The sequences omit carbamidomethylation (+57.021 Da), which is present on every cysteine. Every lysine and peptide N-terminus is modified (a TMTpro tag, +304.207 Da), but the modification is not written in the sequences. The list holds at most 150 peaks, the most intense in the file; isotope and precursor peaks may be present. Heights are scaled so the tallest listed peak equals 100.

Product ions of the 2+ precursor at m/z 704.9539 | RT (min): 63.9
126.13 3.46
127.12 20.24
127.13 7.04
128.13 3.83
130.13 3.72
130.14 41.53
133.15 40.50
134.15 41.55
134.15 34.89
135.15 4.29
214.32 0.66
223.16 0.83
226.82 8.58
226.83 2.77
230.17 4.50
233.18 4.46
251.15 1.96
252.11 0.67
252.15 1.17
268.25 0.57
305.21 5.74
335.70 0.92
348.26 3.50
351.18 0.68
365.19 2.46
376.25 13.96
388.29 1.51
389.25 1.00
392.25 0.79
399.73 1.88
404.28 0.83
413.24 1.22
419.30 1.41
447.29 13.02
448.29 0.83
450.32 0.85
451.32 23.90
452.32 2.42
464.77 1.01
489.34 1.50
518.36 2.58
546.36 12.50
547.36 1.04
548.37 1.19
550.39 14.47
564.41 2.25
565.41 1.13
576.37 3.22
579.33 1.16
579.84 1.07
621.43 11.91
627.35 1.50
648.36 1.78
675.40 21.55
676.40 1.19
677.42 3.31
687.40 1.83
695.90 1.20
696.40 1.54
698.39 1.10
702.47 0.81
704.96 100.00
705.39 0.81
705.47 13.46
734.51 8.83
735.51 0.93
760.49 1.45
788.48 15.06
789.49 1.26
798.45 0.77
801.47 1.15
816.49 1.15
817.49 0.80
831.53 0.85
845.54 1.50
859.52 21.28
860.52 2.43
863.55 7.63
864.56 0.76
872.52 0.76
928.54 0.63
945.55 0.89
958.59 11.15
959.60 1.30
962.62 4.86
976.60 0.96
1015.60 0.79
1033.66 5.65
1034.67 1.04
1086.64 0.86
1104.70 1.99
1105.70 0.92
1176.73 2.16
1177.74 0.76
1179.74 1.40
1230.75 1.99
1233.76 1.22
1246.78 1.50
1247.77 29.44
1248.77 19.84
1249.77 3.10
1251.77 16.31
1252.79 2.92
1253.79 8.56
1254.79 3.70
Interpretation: AAVELAVK (prob. 0.99)
Theoretical neutral mass: 1407.8946 Da
Error: -1.0 ppm
Share of listed intensity explained: 74%
Bond coverage: 7 of 7
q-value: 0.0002
Order taken from the database: none
Fragment assignments: 451.32 (y1+), 550.39 (y2+), 621.43 (y3+), 734.51 (y4+), 863.55 (y5+), 962.62 (y6+), 1033.66 (y7+), 376.25 (b1+), 447.29 (b2+), 546.36 (b3+), 675.40 (b4+), 788.48 (b5+), 859.52 (b6+), 958.59 (b7+), 845.54 (y5-H2O+), 348.26 (a1+), 419.30 (a2+), 518.36 (a3+), 760.49 (a5+), 704.96 (prec++), 413.24 (int AVEL), 305.21 (tag ion), 126.13 (reporter ion), 127.12 (reporter ion), 127.13 (reporter ion), 128.13 (reporter ion), 130.13 (reporter ion), 130.14 (reporter ion), 133.15 (reporter ion), 134.15 (reporter ion), 134.15 (reporter ion), 135.15 (reporter ion), 448.29 (b2+ isotope), 452.32 (y1+ isotope), 547.36 (b3+ isotope), 676.40 (b4+ isotope), 735.51 (y4+ isotope), 789.49 (b5+ isotope), 860.52 (b6+ isotope), 864.56 (y5+ isotope), 959.60 (b7+ isotope), 1034.67 (y7+ isotope)

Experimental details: The enzyme used for digestion was trypsin. The mass spectrometer used for acquisition was Orbitrap Fusion Lumos.